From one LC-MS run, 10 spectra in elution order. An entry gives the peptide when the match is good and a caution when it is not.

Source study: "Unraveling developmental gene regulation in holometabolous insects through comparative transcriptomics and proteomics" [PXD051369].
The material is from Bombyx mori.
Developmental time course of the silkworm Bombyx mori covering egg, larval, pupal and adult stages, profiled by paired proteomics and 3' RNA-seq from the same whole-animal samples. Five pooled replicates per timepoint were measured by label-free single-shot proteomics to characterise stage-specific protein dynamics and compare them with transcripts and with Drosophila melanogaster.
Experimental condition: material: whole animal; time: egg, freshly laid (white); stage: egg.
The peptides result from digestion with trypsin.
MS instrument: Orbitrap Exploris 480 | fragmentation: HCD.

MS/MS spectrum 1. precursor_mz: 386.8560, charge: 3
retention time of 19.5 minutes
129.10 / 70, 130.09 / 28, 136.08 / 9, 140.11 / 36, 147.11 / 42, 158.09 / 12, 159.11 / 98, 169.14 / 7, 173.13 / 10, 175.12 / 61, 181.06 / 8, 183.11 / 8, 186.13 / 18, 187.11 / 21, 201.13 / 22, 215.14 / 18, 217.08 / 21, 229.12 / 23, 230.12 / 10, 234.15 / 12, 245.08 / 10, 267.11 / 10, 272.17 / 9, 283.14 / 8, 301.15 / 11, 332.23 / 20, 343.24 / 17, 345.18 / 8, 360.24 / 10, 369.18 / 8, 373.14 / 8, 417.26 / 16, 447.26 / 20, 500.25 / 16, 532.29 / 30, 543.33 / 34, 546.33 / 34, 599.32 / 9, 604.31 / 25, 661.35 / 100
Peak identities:
* 147.11 = y1 +K
* 234.15 = y2 +S
* 500.25 = y4 +HE
* 599.32 = y5 +V
* 187.11 = b2 +SV
* 129.10 = y1-H2O
* 130.09 = y1-NH3
* 345.18 = y3-H2O
* 159.11 = a2
* 373.14 = internal-DEQ
Possible sequences:
1. SVDEQVHESK with an M+1 precursor: very high
Modifications: none
Theoretical neutral mass: 1156.5360 Da
Bonds covered: 5 of 9
Measured neutral mass: 1157.546 Da (M+1 peak)

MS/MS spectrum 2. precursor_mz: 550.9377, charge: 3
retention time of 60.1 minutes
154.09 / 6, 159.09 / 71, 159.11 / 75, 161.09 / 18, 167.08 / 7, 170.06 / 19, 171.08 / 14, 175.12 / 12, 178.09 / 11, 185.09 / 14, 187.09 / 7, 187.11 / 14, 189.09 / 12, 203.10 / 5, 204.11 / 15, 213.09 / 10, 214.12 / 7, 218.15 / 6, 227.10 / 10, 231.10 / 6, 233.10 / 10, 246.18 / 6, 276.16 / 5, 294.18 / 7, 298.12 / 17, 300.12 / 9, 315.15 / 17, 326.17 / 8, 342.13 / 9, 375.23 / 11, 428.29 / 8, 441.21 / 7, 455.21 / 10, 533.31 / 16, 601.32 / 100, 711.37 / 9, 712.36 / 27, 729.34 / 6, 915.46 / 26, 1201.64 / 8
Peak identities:
* 246.18 = y2 +VK
* 1201.64 = y10
* 601.32 = y10²⁺
* 189.09 = b2 +ST
* 171.08 = b2-H2O
* 300.12 = b3-H2O
* 161.09 = a2
* 342.13 = internal-PDE
Possible sequences:
1. STEMPDEMKQNLVK with an M+1 precursor: very low
Measured neutral mass: 1649.791 Da (M+1 peak)

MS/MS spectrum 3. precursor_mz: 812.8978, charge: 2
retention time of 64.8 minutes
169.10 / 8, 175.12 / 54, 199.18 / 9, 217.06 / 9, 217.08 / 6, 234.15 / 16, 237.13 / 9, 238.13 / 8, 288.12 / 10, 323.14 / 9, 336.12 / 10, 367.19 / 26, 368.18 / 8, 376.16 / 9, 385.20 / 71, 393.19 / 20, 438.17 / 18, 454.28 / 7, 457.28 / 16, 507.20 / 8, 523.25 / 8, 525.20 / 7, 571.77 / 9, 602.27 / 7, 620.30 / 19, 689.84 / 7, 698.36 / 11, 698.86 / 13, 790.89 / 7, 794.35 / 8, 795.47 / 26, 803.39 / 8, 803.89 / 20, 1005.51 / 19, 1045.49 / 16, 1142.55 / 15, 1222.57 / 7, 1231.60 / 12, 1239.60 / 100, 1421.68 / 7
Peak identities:
* 175.12 = y1 +R
* 393.19 = y3 +SM
* 1045.49 = y9
* 523.25 = y9²⁺
* 1142.55 = y10 +P
* 571.77 = y10²⁺
* 1239.60 = y11 +P
* 620.30 = y11²⁺
* 698.36 = y12²⁺ +R
* 385.20 = b3 +MPR
* 1005.51 = b9
* 1231.60 = b11 +PE
* 376.16 = y3-NH3
* 602.27 = y5-NH3
* 1222.57 = y11-NH3
* 689.84 = y12-NH3²⁺
* 367.19 = b3-H2O
* 368.18 = b3-NH3
* 803.39 = precursor-H2O²⁺
* 803.89 = precursor-NH3²⁺
* 217.08 = internal-ES
* 698.86 = y12²⁺+i
Possible sequences:
1. MPRPPPPTMPESMR with an M+1 precursor: very high
Modifications: none
Theoretical neutral mass: 1622.7731 Da
Bonds covered: 7 of 13
Measured neutral mass: 1623.781 Da (M+1 peak)

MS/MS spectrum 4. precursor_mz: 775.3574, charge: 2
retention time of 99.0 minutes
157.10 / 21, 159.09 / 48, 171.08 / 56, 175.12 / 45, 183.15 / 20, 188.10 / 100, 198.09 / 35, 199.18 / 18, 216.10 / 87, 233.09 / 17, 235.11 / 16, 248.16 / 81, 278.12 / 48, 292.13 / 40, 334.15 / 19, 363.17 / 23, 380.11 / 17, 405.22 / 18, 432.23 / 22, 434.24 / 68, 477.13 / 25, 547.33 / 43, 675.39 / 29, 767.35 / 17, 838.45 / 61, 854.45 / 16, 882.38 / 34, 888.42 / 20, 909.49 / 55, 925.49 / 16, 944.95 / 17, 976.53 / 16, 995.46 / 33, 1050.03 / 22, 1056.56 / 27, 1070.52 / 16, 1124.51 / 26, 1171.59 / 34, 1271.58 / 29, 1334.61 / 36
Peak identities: no assignments
Possible sequences: unassigned
Measured neutral mass: 1548.700 Da

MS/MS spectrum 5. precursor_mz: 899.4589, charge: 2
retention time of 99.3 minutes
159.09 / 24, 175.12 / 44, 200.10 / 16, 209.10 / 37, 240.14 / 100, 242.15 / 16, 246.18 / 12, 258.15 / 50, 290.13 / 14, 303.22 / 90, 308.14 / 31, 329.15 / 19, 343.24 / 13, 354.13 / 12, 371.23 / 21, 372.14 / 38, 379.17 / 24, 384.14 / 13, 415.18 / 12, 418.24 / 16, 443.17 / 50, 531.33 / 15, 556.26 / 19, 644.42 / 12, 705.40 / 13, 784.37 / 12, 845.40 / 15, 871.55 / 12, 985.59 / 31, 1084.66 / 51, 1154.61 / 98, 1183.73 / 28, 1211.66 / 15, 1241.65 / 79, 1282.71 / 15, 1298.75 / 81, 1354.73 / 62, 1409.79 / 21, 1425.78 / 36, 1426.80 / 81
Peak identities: no assignments
Possible sequences: not identified
Measured neutral mass: 1796.903 Da

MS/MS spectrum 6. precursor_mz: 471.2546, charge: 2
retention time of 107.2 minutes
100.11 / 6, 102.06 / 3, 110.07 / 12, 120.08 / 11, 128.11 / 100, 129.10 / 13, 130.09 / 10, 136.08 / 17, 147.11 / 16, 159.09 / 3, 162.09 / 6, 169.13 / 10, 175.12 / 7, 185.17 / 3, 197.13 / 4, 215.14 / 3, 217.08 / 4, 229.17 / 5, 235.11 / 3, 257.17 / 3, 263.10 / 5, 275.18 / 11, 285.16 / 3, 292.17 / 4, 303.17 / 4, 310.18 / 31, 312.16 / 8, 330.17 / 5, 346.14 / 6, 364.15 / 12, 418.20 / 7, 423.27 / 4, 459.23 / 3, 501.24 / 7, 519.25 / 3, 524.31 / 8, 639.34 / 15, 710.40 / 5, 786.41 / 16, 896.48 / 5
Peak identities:
* 147.11 = y1 +K
* 310.18 = y2 +Y
* 423.27 = y3 +I
* 524.31 = y4 +T
* 639.34 = y5 +D
* 786.41 = y6 +F
* 303.17 = b2 +[+42.0106]-IF
* 418.20 = b3 +D
* 519.25 = b4 +T
* 129.10 = y1-H2O
* 130.09 = y1-NH3
* 292.17 = y2-H2O
* 285.16 = b2-H2O
* 501.24 = b4-H2O
* 128.11 = a1
* 275.18 = a2
* 197.13 = internal-TI-H2O
* 215.14 = internal-TI
* 217.08 = internal-DT
* 235.11 = internal-FD-CO
* 263.10 = internal-FD
* 312.16 = internal-DTI-H2O
* 330.17 = internal-DTI
* 346.14 = internal-FDT-H2O
* 364.15 = internal-FDT
* 120.08 = imm F
* 136.08 = imm Y
Possible sequences:
1. [+42.0106]-IFDTIYK: high
Modifications: acetylation on the N-terminus
Theoretical neutral mass: 940.4906 Da
Bonds covered: 6 of 6
Measured neutral mass: 940.495 Da

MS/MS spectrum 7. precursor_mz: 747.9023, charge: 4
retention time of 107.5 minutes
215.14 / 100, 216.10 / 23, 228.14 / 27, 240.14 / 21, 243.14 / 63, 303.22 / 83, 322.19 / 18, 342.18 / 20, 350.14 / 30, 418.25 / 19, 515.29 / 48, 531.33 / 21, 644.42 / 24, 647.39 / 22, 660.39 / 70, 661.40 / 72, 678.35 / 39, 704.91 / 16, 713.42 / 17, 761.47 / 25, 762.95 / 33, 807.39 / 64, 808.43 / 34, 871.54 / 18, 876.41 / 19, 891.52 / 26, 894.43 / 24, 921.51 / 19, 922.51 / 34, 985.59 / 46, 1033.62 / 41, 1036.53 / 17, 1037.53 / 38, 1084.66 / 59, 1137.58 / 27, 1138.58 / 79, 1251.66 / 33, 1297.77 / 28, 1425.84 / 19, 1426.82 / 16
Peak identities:
* 303.22 = y2 +KR
* 418.25 = y3 +D
* 531.33 = y4 +I
* 644.42 = y5 +I
* 871.54 = y7 +NL
* 985.59 = y8 +N
* 1084.66 = y9 +V
* 1297.77 = y11 +NV
* 1425.84 = y12 +Q
* 713.42 = y12²⁺
* 762.95 = y13²⁺ +V
* 891.52 = y16²⁺ +GSI
* 515.29 = b4
* 678.35 = b5 +Y
* 807.39 = b6 +E
* 894.43 = b7 +S
* 704.91 = y12-NH3²⁺
* 876.41 = b7-H2O
* 215.14 = internal-LE-CO
* 216.10 = internal-SQ
* 228.14 = internal-VQ
* 243.14 = internal-LE
* 342.18 = internal-VQN
Possible sequences:
1. [+57.0215]-KSLEYESQGQGSIVQNVVNNLIIDKR: low
2. K[+57.0215]SLEYESQGQGSIVQNVVNNLIIDKR: very low
Too few site-determining ions to place the modification firmly.
Measured neutral mass: 2987.580 Da

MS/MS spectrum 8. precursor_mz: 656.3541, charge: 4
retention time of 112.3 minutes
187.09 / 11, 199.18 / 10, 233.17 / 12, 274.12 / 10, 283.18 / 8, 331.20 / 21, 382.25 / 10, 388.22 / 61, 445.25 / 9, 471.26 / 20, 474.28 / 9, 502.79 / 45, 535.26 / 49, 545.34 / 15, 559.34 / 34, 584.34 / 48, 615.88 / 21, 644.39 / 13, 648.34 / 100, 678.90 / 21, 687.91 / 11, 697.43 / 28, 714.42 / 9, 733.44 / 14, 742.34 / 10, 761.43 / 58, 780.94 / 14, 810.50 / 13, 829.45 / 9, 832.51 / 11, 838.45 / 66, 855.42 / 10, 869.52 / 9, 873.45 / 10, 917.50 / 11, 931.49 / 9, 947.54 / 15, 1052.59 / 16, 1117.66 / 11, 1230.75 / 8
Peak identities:
* 331.20 = y3 +PSK
* 388.22 = y4 +G
* 535.26 = y5 +M[+15.9949]
* 648.34 = y6 +L
* 761.43 = y7 +L
* 283.18 = b2 +K[+57.0215]P
* 382.25 = b3 +V
* 810.50 = b7
* 474.28 = b8²⁺ +H
* 502.79 = b9²⁺ +G
* 1117.66 = b10 +L
* 559.34 = b10²⁺
* 1230.75 = b11 +L
* 615.88 = b11²⁺
* 644.39 = b12²⁺ +G
* 687.91 = b13²⁺ +S
* 780.94 = b15²⁺ +AD
* 838.45 = b16²⁺ +D
* 931.49 = b17²⁺ +W
* 471.26 = y5-CH4SO
* 584.34 = y6-CH4SO
* 697.43 = y7-CH4SO
* 678.90 = b13-H2O²⁺
* 714.42 = b14-H2O²⁺
* 829.45 = b16-H2O²⁺
Possible sequences:
1. K[+57.0215]PVALLMHGLLGSADDWLLM[+15.9949]GPSK: moderate
Measured neutral mass: 2621.387 Da

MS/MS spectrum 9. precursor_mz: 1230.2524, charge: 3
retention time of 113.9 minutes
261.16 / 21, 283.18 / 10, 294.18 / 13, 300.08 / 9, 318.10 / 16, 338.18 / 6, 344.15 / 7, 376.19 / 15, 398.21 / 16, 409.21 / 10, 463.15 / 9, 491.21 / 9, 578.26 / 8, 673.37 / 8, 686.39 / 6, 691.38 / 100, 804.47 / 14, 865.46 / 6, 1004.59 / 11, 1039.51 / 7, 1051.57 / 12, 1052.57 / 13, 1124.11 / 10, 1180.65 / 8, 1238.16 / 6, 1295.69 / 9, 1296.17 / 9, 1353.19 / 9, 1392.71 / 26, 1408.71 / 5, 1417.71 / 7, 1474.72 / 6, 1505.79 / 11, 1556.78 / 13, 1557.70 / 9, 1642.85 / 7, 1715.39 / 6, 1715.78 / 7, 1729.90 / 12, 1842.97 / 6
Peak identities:
* 294.18 = y2 +FK
* 409.21 = y3 +D
* 691.38 = y5 +PK[+57.0215]
* 804.47 = y6 +L
* 1004.59 = y8 +SL
* 1392.71 = y12
* 1505.79 = y13 +I
* 1642.85 = y14 +H
* 1729.90 = y15 +S
* 865.46 = y15²⁺
* 1842.97 = y16 +I
* 1124.11 = y20²⁺
* 1180.65 = y21²⁺ +I
* 1238.16 = y22²⁺ +D
* 1474.72 = y26²⁺
* 261.16 = b2 +FI
* 376.19 = b3 +D
* 491.21 = b4 +D
* 578.26 = b5 +S
* 673.37 = y5-H2O
* 1408.71 = y25-NH3²⁺
* 283.18 = internal-PK[+57.0215]
* 300.08 = internal-DDS-H2O
* 318.10 = internal-DDS
* 338.18 = internal-ISH
* 344.15 = internal-IDD
* 398.21 = internal-PK[+57.0215]D
Possible sequences:
1. FIDDSYDEDNDIGTFVISHIGSEDSLLPK[+57.0215]DFK: moderate
Measured neutral mass: 3687.735 Da

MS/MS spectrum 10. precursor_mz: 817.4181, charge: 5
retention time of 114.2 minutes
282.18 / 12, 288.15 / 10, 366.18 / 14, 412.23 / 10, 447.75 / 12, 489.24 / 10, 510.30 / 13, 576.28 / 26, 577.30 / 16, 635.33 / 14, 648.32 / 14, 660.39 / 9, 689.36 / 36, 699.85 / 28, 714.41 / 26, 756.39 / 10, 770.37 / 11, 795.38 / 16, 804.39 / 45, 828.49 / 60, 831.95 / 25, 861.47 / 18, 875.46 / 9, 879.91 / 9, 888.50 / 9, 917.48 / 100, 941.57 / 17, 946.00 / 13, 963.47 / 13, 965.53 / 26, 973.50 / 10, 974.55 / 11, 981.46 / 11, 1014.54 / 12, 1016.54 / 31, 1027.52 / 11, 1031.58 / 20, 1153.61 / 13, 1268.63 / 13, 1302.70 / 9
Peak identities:
* 489.24 = y4
* 576.28 = y5 +S
* 689.36 = y6 +I
* 804.39 = y7 +D
* 917.48 = y8 +L
* 1016.54 = y9 +V
* 1153.61 = y10 +H
* 577.30 = y10²⁺
* 1268.63 = y11 +D
* 831.95 = y15²⁺
* 888.50 = y16²⁺ +L
* 946.00 = y17²⁺ +D
* 1014.54 = y18²⁺ +H
* 756.39 = y32⁵⁺
* 648.32 = b6
* 795.38 = b7 +F
* 981.46 = b8 +W
* 879.91 = b14²⁺
* 288.15 = b3-H2O
* 282.18 = internal-PAL
* 366.18 = internal-LHD
* 510.30 = internal-PAIID
Possible sequences:
1. HPALNDFWK[+57.0215]FSNDEIALHDLPAIIDHVLDISGQER: very low
Measured neutral mass: 4082.054 Da